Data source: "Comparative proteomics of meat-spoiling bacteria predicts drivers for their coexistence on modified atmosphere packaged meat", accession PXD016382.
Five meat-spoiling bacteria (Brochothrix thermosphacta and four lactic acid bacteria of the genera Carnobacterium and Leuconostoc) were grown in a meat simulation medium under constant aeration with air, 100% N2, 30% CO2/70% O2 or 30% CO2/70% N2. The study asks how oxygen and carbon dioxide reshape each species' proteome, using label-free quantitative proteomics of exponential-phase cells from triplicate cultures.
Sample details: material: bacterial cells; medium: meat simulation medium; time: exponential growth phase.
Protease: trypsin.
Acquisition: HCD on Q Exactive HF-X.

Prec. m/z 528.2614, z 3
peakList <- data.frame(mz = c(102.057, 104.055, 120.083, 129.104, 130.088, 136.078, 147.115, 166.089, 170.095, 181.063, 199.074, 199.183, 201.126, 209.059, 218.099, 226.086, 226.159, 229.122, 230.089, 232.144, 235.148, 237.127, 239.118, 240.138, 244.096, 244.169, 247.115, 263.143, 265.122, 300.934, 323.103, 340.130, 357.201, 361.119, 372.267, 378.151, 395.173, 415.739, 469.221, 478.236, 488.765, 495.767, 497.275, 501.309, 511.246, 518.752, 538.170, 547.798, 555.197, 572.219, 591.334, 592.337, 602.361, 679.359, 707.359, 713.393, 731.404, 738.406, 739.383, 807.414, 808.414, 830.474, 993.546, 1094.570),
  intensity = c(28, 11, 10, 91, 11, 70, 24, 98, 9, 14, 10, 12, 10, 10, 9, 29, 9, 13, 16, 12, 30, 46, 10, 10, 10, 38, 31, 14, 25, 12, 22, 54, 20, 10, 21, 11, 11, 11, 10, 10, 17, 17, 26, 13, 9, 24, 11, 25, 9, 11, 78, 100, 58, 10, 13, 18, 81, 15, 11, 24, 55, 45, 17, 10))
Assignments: 147.115 is y(1) +K | 244.169 is y(2) +P | 372.267 is y(3) +K | 501.309 is y(4) +E | 602.361 is y(5) +T | 731.404 is y(6) +E | 830.474 is y(7) +V | 415.739 is y(7)++ | 993.546 is y(8) +Y | 497.275 is y(8)++ | 547.798 is y(9)++ +T | 244.096 is b(2) +EN | 129.104 is y(1)-H2O | 130.088 is y(1)-NH3 | 226.159 is y(2)-H2O | 713.393 is y(6)-H2O | 357.201 is y(6)-H2O++ | 488.765 is y(8)-NH3++ | 226.086 is b(2)-H2O | 340.130 is b(3)-H2O | 572.219 is b(5)-H2O | 102.057 is a(1) | 104.055 is immonium M | 136.078 is immonium Y
Shortlist:
* ENNMTYVETEKPK (confident, 99%)
PTMs: none
Molecular formula: C67H107N17O25S
Backbone bonds with an ion: 10 of 12
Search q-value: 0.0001
Observed mass: 1581.762 Da